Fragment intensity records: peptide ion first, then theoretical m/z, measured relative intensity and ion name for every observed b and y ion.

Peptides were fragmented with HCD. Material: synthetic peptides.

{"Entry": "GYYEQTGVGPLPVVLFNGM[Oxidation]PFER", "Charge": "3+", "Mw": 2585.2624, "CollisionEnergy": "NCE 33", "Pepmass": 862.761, "m_z": [175.119, 221.092, 226.119, 274.645, 304.162, 384.155, 451.230, 507.229, 513.198, 548.283, 641.257, 695.318, 711.366, 742.304, 752.340, 799.326, 844.945, 866.383, 898.394, 955.416, 1013.451, 1126.535, 1165.552, 1225.603, 1324.672, 1361.674, 1421.725, 1460.742], "relInt": [36, 14, 6, 4, 12, 22, 5, 4, 14, 88, 8, 7, 13, 10, 57, 7, 25, 73, 25, 14, 100, 61, 30, 33, 9, 12, 35, 7], "label": ["y1+", "b2+", "y3++", "y4++", "y2+", "b3+", "y3+", "y8++", "b4+", "y4+", "b5+", "y5+", "y12++", "b6+", "y6+", "b7+", "y15++", "y7+", "b8+", "b9+", "y8+", "y9+", "b11+", "y10+", "y11+", "b13+", "y12+", "b14+"]}

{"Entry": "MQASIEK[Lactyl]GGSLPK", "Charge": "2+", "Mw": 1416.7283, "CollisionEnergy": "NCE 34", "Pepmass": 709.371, "m_z": [147.113, 244.166, 260.106, 331.143, 357.250, 418.175, 444.282, 501.303, 531.250, 558.325, 758.441, 887.483, 1000.567, 1087.599, 1158.636, 1286.695], "relInt": [16, 63, 100, 30, 7, 6, 7, 12, 7, 39, 27, 54, 24, 58, 88, 3], "label": ["y1+", "y2+", "b2+", "b3+", "y3+", "b4+", "y4+", "y5+", "b10++", "y6+", "y7+", "y8+", "y9+", "y10+", "y11+", "y12+"]}

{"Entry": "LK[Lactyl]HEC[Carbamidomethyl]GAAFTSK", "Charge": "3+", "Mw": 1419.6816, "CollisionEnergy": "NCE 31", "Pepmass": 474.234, "m_z": [147.113, 226.137, 234.145, 241.634, 277.153, 290.658, 312.671, 314.207, 335.193, 399.184, 451.266, 482.261, 543.755, 553.298, 580.309, 624.335, 681.357, 797.361], "relInt": [79, 12, 99, 10, 16, 26, 1, 19, 64, 27, 59, 76, 1, 100, 17, 26, 70, 9], "label": ["y1+", "b3++", "y2+", "y4++", "y5++", "b4++", "y6++", "b2+", "y3+", "b6++", "b3+", "y4+", "b9++", "y5+", "b4+", "y6+", "y7+", "b6+"]}

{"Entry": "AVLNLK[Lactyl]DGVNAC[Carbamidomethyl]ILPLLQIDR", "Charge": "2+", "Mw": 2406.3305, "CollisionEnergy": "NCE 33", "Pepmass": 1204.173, "m_z": [171.113, 175.119, 284.197, 398.240, 403.230, 511.324, 644.373, 854.509, 967.594, 1080.678, 1168.654], "relInt": [17, 48, 11, 15, 13, 19, 20, 100, 36, 24, 15], "label": ["b2+", "y1+", "b3+", "b4+", "y3+", "b5+", "y5+", "y7+", "y8+", "y9+", "y20++"]}